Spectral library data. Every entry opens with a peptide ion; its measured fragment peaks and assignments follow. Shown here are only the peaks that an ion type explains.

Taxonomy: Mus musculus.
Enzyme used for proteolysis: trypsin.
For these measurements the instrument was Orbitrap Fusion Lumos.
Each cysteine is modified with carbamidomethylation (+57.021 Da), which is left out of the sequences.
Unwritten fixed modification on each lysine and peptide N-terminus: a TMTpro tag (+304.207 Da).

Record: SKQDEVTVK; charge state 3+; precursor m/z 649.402
[
(305.216,80.8) "whole tag",
(392.251,20.9) "b1",
(451.323,100.0) "y1",
(534.323,43.9) "b4++",
(550.389,31.2) "y2",
(598.842,47.9) "b5++",
(651.438,52.7) "y3",
(689.892,24.3) "b7-H2O++",
(698.905,22.5) "b7++",
(748.452,12.9) "b8++",
(750.512,13.1) "y4",
(879.539,28.4) "y5",
(994.585,12.1) "y6",
(1196.686,12.5) "b5"
]
Match probability: 99%

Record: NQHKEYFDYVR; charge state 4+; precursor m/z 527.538
[
(101.072,7.7) "immonium Q",
(102.056,3.7) "immonium E",
(110.072,100.0) "immonium H",
(120.082,8.2) "immonium F",
(136.076,17.5) "immonium Y",
(158.094,6.1) "y1-NH3",
(175.120,33.5) "y1",
(305.216,37.8) "whole tag",
(342.693,3.2) "b3++",
(372.901,5.2) "b4+++",
(415.914,5.5) "b5+++",
(419.259,22.5) "b1",
(426.168,4.7) "int. YFD",
(437.252,30.2) "y3",
(519.321,14.3) "a2",
(547.319,37.0) "b2",
(552.276,5.4) "y4",
(656.385,3.5) "a3",
(684.381,5.2) "b3",
(699.344,13.0) "y5",
(712.389,4.3) "y8++",
(862.414,12.2) "y6",
(991.463,17.7) "y7"
]
Match probability: 99%